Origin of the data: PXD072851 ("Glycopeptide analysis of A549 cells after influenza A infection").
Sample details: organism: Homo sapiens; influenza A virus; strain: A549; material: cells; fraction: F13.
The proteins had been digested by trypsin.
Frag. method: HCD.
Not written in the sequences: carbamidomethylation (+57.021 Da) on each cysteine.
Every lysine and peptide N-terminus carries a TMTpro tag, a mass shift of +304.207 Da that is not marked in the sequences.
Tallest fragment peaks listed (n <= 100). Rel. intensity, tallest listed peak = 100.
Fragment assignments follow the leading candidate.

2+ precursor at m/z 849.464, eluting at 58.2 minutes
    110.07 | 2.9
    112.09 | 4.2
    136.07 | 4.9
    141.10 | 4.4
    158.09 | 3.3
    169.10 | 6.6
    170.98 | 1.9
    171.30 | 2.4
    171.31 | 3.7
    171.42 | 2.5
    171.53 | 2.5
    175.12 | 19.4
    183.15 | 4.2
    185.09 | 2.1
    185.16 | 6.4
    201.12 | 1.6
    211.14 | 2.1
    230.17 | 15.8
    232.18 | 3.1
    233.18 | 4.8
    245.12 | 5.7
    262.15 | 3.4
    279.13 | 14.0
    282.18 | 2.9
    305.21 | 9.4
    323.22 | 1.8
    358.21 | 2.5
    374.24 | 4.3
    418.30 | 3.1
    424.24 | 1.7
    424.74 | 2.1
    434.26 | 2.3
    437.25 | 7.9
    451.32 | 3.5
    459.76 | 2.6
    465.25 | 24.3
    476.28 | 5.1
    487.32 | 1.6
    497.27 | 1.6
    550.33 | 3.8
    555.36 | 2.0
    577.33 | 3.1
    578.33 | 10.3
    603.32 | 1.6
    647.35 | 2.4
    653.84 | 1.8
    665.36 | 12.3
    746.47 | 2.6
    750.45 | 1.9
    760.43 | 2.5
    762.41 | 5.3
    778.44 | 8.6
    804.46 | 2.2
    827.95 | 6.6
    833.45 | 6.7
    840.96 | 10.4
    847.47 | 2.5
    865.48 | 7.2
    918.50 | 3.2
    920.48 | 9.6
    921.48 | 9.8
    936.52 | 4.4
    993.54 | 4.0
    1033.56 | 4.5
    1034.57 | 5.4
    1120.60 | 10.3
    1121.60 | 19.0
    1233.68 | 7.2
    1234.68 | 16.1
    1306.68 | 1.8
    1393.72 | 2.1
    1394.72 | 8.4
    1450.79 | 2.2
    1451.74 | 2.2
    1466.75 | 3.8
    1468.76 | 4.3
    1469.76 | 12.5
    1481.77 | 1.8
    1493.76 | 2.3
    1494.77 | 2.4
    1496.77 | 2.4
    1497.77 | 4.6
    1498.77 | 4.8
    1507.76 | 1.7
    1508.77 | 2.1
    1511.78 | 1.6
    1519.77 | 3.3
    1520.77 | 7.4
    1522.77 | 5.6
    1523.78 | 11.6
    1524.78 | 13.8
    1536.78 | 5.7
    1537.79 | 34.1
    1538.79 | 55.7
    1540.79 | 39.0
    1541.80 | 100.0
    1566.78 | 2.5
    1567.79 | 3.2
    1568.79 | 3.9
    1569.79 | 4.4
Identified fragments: 112.09 (R-NH3 immonium); 158.09 (y1-NH3); 175.12 (y1); 245.12 (y2-NH3); 262.15 (y2); 305.21 (intact tag); 358.21 (y3-NH3); 437.25 (a1); 465.25 (b1); 476.28 (y4); 550.33 (a2); 577.33 (y5); 578.33 (b2); 647.35 (b3-H2O); 665.36 (b3); 750.45 (a4); 760.43 (b4-H2O); 762.41 (y7); 778.44 (b4); 833.45 (y8); 847.47 (b5-H2O); 865.48 (b5); 918.50 (b6-H2O); 920.48 (y9); 921.48 (y9 iso1); 936.52 (b6); 993.54 (b7); 1033.56 (y10); 1034.57 (y10 iso1); 1120.60 (y11); 1121.60 (b8); 1233.68 (y12)
Proposed sequence: CLSLSAGQTTLSR
Assignment confidence: almost certain, 99%
Mods: only the fixed ones
Formula: C64[13C]7H125N19[15N]2O24S
Monoisotopic mass: 1696.9103 Da
Backbone bonds with an ion: 11 of 12
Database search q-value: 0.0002
From protein: Mini-chromosome maintenance complex-binding protein (MCMBP, Q9BTE3)
Location: 602-614
Neutral mass: 1696.913 Da
Order not fixed by the main ion series: T10-L11